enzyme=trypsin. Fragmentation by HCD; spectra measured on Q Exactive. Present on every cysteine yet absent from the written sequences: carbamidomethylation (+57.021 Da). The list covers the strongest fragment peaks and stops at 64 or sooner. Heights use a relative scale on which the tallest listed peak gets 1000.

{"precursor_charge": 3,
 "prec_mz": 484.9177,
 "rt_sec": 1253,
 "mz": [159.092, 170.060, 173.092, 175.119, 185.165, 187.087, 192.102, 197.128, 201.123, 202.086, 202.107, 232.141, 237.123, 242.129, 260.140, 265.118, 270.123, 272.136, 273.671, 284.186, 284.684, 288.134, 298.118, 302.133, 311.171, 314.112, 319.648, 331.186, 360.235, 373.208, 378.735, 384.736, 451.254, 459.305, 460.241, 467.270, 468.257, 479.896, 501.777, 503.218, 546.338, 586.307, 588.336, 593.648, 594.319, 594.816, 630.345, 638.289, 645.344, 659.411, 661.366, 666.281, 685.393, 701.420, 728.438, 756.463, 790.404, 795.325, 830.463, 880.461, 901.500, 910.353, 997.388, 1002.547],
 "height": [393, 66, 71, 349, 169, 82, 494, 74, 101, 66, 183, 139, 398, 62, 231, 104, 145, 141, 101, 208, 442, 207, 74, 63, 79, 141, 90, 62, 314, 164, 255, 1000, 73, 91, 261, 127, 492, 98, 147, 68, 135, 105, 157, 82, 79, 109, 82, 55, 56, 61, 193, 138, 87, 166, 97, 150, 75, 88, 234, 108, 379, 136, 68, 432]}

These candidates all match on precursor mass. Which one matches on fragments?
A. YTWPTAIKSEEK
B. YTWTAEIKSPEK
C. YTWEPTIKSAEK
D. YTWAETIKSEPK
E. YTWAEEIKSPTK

B (YTWTAEIKSPEK). b and y ions matched in the spectrum: 5 for A, 12 for B, 5 for C, 9 for D and 5 for E.

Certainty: confident
Annotation: 159.092: W immonium; 237.123: a2; 265.118: b2; 302.133: int(TAE); 373.208: y3; 451.254: y8²⁺; 460.241: y4; 501.777: y9²⁺; 586.307: y10-NH3²⁺; 588.336: y5; 594.816: y10²⁺; 645.344: y11²⁺; 701.420: y6; 830.463: y7; 901.500: y8; 1002.547: y9